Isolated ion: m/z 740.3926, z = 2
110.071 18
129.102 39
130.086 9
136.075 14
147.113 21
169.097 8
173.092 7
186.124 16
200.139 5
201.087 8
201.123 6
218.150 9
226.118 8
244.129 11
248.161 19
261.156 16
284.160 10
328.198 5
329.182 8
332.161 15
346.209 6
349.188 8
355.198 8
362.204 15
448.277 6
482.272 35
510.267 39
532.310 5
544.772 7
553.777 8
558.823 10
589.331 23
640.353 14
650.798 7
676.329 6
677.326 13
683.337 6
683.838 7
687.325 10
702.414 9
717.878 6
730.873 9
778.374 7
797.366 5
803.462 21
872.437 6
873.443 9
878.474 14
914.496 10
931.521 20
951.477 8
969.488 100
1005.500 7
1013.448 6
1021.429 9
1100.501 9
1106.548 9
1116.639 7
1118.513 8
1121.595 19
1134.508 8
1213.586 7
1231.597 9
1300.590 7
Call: AEYK(+57.02)QTIGGITNK, probability 90%
Modified residues: carbamidomethylation on K4 | Molecular formula: C64H106N18O22 | Calculated monoisotopic mass: 1478.7729 Da | Precursor mass error: -1.5 ppm | Bonds covered: 11 of 12 | Protein: Outer membrane protein beta-barrel domain-containing protein (CTM62_11425, A0A2D3L9X3) | Protein positions: 128-140 | Taxon: Prevotella intermedia | Neutral mass: 1478.771 Da | Order not fixed by the main ion series: A1-E2
Labelled peaks: 129.102 = y1-H2O | 130.086 = y1-NH3 | 136.075 = Y immonium | 147.113 = y1 | 173.092 = a2 | 201.087 = b2 | 244.129 = y2-NH3 | 261.156 = y2 | 329.182 = internal ITN | 362.204 = y3 | 532.310 = y5 | 558.823 = y10^2 | 589.331 = y6 | 640.353 = y11^2 | 677.326 = b5 | 702.414 = y7 | 778.374 = b6 | 803.462 = y8 | 873.443 = b7-H2O | 914.496 = y9-NH3 | 931.521 = y9 | 1005.500 = b9 | 1116.639 = y10

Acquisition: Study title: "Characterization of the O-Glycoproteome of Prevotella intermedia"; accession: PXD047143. Source species: Prevotella intermedia ATCC 25611 = DSM 20706. Sample details: strain: ATCC 25611. Digest: trypsin. The peptides were measured on Orbitrap Fusion Lumos.